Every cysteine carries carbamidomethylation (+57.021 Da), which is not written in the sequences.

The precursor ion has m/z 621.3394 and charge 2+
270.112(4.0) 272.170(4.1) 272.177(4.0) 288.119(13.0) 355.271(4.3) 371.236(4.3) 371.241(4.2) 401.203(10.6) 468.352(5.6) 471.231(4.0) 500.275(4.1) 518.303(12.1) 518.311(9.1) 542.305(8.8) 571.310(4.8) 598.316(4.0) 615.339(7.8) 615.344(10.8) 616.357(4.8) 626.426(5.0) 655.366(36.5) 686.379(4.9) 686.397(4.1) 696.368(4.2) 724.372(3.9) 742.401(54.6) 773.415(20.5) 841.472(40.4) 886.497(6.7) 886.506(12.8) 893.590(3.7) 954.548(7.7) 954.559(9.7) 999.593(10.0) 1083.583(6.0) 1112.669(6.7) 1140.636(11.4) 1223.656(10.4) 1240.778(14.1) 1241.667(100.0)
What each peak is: 270.112 [b3-H2O] | 272.170 [y2] | 288.119 [b3] | 371.241 [y3] | 401.203 [b4] | 500.275 [b5] | 518.311 [y4] | 542.305 [y9^2] | 655.366 [y5] | 696.368 [a7] | 724.372 [b7] | 742.401 [y6] | 841.472 [y7] | 954.548 [y8] | 1083.583 [y9] | 1140.636 [y10] | 1241.667 [p]
Peptide candidates:
- TGELVSHFVPR, 0.99
Elemental formula: C56H88N16O16; Mass error: +6.3 ppm; Explained intensity: 65%; Bond coverage: 9 of 10; Source protein: Uncharacterized protein (D1632_05035, A0A3M7LFH3); Position in protein: 643-653

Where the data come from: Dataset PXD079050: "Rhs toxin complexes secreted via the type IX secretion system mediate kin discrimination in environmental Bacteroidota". Species of origin: Chryseobacterium nematophagum. Experimental condition: material: culture supernatant (secreted proteins); genotype: wild type; time: overnight culture; extract: TCA precipitation. Enzyme: trypsin. The instrument in this experiment was timsTOF HT.